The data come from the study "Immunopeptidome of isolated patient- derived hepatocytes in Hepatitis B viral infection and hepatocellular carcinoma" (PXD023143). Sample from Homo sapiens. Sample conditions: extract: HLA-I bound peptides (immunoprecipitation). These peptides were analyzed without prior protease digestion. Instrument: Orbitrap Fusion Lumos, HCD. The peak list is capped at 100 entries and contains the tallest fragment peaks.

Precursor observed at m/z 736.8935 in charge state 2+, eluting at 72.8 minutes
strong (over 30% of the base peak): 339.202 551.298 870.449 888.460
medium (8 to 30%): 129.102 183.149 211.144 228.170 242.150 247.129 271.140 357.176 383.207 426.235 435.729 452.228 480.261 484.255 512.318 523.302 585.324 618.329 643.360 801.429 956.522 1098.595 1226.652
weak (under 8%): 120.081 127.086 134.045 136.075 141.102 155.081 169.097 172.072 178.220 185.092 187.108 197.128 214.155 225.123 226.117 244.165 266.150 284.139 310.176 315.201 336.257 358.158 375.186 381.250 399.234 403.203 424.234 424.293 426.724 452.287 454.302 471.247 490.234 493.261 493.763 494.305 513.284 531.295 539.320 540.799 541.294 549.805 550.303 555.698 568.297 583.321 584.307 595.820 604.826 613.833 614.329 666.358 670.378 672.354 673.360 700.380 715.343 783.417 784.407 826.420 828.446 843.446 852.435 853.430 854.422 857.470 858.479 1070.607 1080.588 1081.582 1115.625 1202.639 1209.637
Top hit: NGVKIMGTSPLQID
Assignment confidence: confident
Chemical formula: C63H109N17O21S | Calculated mass: 1471.7705 Da | Bond coverage: 12 of 13 | Observed mass: 1471.772 Da
Fragment annotation: y1 +D (134.045); y2 +I (247.129); y3 +Q (375.186); y5 +PL (585.324); y6 +S (672.354); y11 (1202.639); b2 +NG (172.072); b3 +V (271.140); b4 +K (399.234); b5 +I (512.318); b6 +M (643.360); b7 +G (700.380); b8 +T (801.429); b9 +S (888.460); b10^2+ +P (493.261); b11 +L (1098.595); b11^2+ (549.805); b12 +Q (1226.652); b12^2+ (613.833); b13^2+ +I (670.378); y3-18 (357.176); y3-17 (358.158); y4-17 (471.247); y5-17 (568.297); b5-18 (494.305); b8-18 (783.417); b8-17 (784.407); b9-18 (870.449); b9-18^2+ (435.729); b10-18^2+ (484.255); b11-18 (1080.588); b11-18^2+ (540.799); b11-17^2+ (541.294); b12-17 (1209.637); b12-18^2+ (604.826); a11 (1070.607); int(PL-28) (183.149); int(SP) (185.092); int(PL) (211.144); int(LQ-28) (214.155); int(VK) (228.170); int(LQ) (242.150); int(PLQ) (339.202); int(IMGT) (403.203); int(SPLQ) (426.235); int(PLQI) (452.287); b10^2+ 13C (493.763); b11^2+ 13C (550.303); b12^2+ 13C (614.329)